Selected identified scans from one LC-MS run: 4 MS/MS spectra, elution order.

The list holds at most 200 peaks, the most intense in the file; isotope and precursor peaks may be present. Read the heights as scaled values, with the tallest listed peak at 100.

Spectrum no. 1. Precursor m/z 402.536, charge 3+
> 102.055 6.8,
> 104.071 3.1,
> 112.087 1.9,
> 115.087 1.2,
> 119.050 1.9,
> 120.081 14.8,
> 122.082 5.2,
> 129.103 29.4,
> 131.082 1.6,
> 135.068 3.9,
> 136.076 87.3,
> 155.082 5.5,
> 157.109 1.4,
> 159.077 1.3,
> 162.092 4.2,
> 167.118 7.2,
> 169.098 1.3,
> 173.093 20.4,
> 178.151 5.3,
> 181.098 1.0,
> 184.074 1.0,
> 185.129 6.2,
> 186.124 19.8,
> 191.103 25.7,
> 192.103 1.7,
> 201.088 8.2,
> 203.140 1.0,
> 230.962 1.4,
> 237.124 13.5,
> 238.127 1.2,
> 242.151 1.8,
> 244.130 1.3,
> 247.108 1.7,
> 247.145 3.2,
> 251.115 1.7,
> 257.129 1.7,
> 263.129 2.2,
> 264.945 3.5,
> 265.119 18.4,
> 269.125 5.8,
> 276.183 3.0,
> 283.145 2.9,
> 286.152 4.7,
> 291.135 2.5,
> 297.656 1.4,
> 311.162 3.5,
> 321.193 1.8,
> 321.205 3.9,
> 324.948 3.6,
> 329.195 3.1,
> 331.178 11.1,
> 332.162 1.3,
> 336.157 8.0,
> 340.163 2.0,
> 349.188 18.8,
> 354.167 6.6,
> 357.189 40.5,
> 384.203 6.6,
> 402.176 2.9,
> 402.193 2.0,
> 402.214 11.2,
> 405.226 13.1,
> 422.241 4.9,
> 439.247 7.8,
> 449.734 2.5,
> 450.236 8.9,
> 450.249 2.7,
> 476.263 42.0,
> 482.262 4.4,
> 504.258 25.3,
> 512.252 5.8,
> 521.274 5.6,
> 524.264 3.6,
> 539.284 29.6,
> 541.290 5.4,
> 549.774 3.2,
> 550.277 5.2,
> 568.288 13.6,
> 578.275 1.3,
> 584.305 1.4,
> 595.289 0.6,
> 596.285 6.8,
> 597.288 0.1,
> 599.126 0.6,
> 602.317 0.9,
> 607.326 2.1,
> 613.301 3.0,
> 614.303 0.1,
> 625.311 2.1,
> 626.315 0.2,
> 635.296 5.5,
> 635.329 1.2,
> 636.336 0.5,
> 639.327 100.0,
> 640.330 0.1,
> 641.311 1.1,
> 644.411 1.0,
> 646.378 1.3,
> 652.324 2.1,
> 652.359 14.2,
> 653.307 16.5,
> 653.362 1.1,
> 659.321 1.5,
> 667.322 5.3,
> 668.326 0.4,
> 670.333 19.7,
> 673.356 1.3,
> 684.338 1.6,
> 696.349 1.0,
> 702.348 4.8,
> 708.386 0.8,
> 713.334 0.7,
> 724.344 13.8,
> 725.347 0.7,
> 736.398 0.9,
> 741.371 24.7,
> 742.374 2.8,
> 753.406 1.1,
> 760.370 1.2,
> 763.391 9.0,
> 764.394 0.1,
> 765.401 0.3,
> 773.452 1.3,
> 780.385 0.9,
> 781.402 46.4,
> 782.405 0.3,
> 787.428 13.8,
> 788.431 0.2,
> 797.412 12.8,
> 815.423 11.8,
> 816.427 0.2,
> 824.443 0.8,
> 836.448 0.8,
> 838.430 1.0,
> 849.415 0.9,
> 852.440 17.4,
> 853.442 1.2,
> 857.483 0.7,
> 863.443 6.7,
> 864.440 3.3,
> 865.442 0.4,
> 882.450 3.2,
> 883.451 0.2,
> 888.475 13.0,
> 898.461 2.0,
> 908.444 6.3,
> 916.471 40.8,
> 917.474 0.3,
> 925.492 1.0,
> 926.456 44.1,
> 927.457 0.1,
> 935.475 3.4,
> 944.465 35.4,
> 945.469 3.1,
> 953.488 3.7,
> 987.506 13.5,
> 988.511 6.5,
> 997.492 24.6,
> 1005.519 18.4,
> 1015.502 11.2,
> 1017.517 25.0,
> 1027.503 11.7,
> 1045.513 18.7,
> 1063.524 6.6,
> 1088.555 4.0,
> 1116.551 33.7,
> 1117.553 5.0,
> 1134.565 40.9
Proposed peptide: AERFYGKYTA (prob. 99%)
Share of listed intensity explained: 49% | Protein's organism: Homo sapiens
Fragment annotation: y_2 191.103; y_3 354.167; y_4 482.262; y_5 539.284; y_6 702.348; y_7 849.415; y_8 1005.519; y_9 1134.565; b_2 201.088; b_3 357.189; b_4 504.258; b_5 667.322; b_6 724.344; b_7 852.440; b_8 1015.502; b_9 1116.551; y_3-H2O 336.157; y_5-H2O 521.274; y_6-H2O 684.338; y_8-H2O 987.506; b_3-NH3 340.163; b_8-H2O 997.492; b_9-H2O++ 549.774; a_2 173.093; a_3 329.195; a_4 476.263; a_5 639.327; a_6 696.349; a_7 824.443; a_9 1088.555; YGK internal 349.188; GKYT internal 450.236; YGKY internal 512.252; RFYG internal 524.264; ERFY internal 596.285; immonium E 102.055; immonium R-NH3 112.087; immonium F 120.081; immonium Y 136.076; ERFY internal iso1 597.288; a_5 iso1 640.330; b_5 iso1 668.326; b_6 iso1 725.347; b_7 iso1 853.442; y_8-H2O iso1 988.511; b_9 iso1 1117.553

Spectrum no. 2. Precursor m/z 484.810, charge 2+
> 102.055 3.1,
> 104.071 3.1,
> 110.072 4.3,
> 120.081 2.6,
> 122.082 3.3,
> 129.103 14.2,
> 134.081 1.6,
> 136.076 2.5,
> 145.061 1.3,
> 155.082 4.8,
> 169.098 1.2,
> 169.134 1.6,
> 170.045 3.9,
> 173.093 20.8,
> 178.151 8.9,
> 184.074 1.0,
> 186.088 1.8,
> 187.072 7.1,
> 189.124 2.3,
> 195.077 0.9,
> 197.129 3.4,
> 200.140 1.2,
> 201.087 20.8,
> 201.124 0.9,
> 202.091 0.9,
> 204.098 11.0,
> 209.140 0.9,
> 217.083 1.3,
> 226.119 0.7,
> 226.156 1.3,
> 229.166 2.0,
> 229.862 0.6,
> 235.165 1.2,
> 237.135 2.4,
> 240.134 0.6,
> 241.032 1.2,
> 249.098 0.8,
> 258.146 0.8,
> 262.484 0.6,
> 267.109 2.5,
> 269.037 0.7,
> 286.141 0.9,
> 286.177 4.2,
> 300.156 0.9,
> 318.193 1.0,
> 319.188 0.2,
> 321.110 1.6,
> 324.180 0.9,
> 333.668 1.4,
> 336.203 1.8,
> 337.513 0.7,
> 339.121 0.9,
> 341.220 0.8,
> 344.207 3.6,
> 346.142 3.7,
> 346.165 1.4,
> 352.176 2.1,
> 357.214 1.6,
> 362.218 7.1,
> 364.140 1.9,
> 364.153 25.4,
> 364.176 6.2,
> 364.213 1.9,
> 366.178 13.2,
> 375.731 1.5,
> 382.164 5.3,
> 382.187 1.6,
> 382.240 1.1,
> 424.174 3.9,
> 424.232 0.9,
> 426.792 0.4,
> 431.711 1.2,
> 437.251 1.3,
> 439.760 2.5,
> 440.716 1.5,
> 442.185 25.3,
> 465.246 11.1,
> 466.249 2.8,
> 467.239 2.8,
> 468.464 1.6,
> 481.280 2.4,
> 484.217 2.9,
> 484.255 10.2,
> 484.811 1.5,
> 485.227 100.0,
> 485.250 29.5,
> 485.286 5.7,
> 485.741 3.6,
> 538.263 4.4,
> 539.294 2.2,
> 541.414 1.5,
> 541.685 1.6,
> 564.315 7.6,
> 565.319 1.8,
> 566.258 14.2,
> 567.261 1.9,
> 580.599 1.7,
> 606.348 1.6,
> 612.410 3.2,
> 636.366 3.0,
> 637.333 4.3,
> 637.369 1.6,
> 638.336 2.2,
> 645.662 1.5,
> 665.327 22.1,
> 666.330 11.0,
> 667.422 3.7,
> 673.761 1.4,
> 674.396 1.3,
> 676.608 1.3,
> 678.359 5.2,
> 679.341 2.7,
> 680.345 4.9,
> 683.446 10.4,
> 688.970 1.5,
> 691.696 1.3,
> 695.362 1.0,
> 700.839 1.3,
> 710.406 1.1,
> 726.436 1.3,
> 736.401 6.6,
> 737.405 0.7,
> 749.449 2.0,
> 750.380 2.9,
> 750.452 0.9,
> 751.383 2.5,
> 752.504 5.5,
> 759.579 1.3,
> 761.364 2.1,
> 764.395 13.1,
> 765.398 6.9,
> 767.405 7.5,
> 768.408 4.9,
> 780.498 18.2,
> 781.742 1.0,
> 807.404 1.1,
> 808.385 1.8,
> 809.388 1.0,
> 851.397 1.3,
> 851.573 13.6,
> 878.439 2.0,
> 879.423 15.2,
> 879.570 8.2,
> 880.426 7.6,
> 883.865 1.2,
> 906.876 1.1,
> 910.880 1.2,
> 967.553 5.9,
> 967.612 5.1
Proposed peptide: KEKLIAPVA (prob. 90%)
Share of listed intensity explained: 10% | Protein's organism: Homo sapiens
Fragment annotation: y_2 189.124; y_3 286.177; y_4 357.214; b_2 258.146; b_5 612.410; b_6 683.446; b_7 780.498; b_8 879.570; b_2-H2O 240.134; b_7-NH3++ 382.240; a_7 752.504; a_8 851.573; p++ 484.811; immonium E 102.055
Probably mixed in: AEVEHVVNA, charge 2, m/z 484.25; its peaks: b_2 201.087; y_2 204.098; b_3 300.156; y_5 539.294; b_5 566.258; b_6 665.327; b_7 764.395; y_7 767.405; b_8 878.439

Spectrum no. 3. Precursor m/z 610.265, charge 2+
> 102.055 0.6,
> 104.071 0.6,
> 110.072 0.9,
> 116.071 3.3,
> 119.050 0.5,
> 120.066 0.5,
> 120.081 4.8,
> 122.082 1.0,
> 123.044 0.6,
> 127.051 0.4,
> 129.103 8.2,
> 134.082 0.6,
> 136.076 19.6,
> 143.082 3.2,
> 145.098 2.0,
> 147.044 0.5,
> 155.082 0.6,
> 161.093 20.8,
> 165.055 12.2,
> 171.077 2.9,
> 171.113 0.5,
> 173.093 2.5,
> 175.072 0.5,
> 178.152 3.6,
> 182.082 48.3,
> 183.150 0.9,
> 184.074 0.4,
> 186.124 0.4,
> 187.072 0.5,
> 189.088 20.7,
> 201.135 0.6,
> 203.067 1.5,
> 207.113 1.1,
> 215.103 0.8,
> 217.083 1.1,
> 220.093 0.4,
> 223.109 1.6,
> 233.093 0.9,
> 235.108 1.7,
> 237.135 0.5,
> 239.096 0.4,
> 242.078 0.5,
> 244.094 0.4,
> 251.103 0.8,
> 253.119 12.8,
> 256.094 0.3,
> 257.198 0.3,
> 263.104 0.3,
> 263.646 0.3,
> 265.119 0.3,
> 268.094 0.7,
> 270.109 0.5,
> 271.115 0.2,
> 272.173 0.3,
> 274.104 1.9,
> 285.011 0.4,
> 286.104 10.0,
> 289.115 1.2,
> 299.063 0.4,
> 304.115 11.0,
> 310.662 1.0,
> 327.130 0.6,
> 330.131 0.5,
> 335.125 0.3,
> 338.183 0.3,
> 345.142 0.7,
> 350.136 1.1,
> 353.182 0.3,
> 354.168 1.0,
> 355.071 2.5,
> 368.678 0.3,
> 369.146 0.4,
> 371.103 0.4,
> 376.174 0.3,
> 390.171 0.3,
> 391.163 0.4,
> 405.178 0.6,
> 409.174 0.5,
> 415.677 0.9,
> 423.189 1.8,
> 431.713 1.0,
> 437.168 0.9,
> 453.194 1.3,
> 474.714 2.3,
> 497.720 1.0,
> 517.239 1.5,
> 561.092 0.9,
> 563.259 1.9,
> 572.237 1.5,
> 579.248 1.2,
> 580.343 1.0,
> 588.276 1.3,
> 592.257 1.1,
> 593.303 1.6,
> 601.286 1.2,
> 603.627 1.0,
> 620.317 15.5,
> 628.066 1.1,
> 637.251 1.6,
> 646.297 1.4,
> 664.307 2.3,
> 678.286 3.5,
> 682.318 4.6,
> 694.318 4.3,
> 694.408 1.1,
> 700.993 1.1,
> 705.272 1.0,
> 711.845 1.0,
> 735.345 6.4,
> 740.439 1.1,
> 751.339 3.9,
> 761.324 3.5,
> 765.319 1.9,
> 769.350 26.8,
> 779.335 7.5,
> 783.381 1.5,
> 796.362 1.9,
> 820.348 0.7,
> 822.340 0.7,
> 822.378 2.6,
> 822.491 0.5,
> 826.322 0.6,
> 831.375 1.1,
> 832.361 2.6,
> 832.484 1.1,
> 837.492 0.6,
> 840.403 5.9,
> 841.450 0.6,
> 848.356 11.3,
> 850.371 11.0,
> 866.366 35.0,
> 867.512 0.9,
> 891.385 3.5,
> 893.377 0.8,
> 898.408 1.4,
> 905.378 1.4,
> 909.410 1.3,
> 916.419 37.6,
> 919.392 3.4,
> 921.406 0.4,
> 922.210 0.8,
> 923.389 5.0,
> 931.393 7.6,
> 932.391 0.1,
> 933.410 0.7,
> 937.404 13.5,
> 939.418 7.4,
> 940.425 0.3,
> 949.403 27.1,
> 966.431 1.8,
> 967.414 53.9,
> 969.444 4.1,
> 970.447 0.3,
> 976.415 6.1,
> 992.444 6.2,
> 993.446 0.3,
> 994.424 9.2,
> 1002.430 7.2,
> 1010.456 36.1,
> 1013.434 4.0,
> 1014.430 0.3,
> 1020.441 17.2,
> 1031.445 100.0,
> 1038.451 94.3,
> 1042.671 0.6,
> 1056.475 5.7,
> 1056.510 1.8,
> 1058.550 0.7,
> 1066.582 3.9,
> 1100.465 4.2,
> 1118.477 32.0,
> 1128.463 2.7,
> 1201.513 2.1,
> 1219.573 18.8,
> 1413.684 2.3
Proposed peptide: TSDFSRGDTAY (prob. 99%)
Share of listed intensity explained: 71% | Protein's organism: Homo sapiens
Fragment annotation: y_1 182.082; y_2 253.119; y_3 354.168; y_6 682.318; y_7 769.350; y_8 916.419; y_9 1031.445; y_10 1118.477; b_2 189.088; b_3 304.115; b_6 694.318; b_7 751.339; b_7++ 376.174; b_8 866.366; b_9 967.414; b_10 1038.451; y_2-H2O 235.108; y_6-H2O 664.307; y_8-H2O 898.408; y_9-H2O 1013.434; y_10-H2O 1100.465; b_2-H2O 171.077; b_3-H2O 286.104; b_8-H2O 848.356; b_9-H2O 949.403; b_10-H2O 1020.441; a_2 161.093; a_9 939.418; a_10 1010.456; TA-CO internal 145.098; TA-H2O internal 155.082; TA internal 173.093; SD-CO internal 175.072; SD internal 203.067; DT internal 217.083; GDT-H2O internal 256.094; DF internal 263.104; GDT internal 274.104; GDTA internal 345.142; SDF internal 350.136; immonium F 120.081; immonium Y 136.076; a_9 iso1 940.425; y_9-H2O iso1 1014.430
Probably mixed in: YSEGYPGQRY, charge 2, m/z 610.27; its peaks: b_2 251.103; y_2 338.183; b_4 437.168; y_5 620.317; y_6 783.381; y_7 840.403; y_8 969.444; y_9 1056.475

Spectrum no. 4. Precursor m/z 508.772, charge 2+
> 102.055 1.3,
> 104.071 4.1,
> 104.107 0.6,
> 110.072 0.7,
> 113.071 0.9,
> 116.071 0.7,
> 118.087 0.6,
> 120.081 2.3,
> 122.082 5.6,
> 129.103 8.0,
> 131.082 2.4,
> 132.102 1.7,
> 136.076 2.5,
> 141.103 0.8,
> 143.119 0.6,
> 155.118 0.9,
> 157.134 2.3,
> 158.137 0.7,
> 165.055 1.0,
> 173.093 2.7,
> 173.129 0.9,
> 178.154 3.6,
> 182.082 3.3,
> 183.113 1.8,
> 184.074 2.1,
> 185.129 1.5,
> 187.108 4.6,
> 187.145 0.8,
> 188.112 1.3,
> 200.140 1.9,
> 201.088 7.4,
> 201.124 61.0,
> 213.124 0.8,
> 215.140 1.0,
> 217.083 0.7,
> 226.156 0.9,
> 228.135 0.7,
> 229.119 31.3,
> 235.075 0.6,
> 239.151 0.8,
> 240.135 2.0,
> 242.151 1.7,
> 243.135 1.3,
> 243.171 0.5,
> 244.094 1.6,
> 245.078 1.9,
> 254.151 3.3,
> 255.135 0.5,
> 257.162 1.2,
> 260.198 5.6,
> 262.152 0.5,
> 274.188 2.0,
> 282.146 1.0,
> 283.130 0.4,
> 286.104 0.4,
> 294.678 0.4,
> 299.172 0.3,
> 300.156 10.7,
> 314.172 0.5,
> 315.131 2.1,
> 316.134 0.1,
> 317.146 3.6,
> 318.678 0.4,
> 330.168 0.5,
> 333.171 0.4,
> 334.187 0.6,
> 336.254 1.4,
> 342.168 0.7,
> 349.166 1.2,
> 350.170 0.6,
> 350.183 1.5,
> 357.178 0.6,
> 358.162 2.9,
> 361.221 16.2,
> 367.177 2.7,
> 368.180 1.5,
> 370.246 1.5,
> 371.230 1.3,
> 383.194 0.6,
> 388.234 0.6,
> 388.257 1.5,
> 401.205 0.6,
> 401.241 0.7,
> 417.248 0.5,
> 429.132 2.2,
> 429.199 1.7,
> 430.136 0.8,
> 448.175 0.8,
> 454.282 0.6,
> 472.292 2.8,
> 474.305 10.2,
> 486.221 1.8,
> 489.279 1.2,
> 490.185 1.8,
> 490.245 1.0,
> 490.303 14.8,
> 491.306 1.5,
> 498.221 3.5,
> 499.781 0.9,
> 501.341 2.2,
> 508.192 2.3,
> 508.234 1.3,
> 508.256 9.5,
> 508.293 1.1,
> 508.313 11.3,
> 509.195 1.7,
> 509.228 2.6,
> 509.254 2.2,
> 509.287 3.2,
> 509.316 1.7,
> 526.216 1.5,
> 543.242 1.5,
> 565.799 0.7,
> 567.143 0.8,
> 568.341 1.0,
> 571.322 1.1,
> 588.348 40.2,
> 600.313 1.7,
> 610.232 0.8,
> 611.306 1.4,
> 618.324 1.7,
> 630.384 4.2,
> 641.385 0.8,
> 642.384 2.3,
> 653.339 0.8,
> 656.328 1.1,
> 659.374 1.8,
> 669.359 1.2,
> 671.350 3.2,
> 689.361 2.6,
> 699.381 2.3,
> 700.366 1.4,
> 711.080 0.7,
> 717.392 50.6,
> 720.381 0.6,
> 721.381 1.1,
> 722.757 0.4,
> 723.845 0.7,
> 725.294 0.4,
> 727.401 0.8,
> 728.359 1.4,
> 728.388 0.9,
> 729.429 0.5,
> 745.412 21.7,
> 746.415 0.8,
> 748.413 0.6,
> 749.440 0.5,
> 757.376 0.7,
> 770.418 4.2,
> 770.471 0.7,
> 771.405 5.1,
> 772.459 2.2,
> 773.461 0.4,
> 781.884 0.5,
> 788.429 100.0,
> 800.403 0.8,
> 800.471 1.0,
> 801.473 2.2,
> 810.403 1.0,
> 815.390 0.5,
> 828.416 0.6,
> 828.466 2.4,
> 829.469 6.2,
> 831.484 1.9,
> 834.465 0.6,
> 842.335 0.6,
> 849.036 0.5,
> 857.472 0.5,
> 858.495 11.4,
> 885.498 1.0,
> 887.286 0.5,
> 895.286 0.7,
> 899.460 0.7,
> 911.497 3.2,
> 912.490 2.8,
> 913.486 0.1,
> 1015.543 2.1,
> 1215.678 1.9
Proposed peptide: DLAEGRSAVV (prob. 90%)
Share of listed intensity explained: 52% | Protein's organism: Homo sapiens
Fragment annotation: y_1 118.087; y_6 588.348; y_6++ 294.678; y_7 717.392; y_8 788.429; b_2 229.119; b_3 300.156; b_4 429.199; b_5 486.221; b_9 899.460; y_5-H2O++ 257.162; y_6-NH3 571.322; y_7-H2O 699.381; y_7-NH3 700.366; y_8-H2O 770.418; y_8-NH3 771.405; b_3-H2O 282.146; a_2 201.124; a_4 401.205; LA-CO internal 157.134; AE-CO internal 173.093; LA internal 185.129; AE internal 201.088; LAE internal 314.172; immonium E 102.055; LA-CO internal iso1 158.137

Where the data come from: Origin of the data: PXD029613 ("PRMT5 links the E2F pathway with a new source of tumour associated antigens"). Material from Homo sapiens was analysed. The sample: strain: HCT116; material: colon cancer cells. Take into account that no protease digestion was applied to these peptides. The instrument was Orbitrap Fusion Lumos.